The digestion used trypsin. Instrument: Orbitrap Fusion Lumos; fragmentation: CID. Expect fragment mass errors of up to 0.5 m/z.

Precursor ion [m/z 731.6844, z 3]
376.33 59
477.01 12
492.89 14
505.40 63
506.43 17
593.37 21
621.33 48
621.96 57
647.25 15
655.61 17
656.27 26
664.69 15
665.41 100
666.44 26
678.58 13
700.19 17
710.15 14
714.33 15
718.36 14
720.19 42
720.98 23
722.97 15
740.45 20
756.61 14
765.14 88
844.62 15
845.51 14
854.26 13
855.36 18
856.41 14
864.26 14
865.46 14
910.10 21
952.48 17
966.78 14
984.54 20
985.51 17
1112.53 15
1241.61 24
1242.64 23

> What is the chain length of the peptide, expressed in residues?
The peptide is 14 residues long.

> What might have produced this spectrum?
[TMT6plex]-SLYFDEQESEAC[Carbamidomethyl]EK[TMT6plex]
Reliability: confident, 99%
Runners-up: none found

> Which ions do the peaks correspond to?
376.33  y1
505.40  y2
665.41  y3
865.46  y5
952.48  y6
477.01  y6^2
593.37  b3
740.45  b4
855.36  b5
984.54  b6
492.89  b6^2
1112.53  b7
1241.61  b8
621.33  b8^2
664.69  b9^2
765.14  b11^2
718.36  y4-H2O or y10-H2O^2
506.43  y2 13C
666.44  y3 13C
1242.64  b8 13C

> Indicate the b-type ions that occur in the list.
b3, b4, b5, b6, b7, b8, b9 and b11.

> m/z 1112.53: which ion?
The peak at m/z 1112.53 comes from b7, that is, the first 7 residues (SLYFDEQ), charge 1+.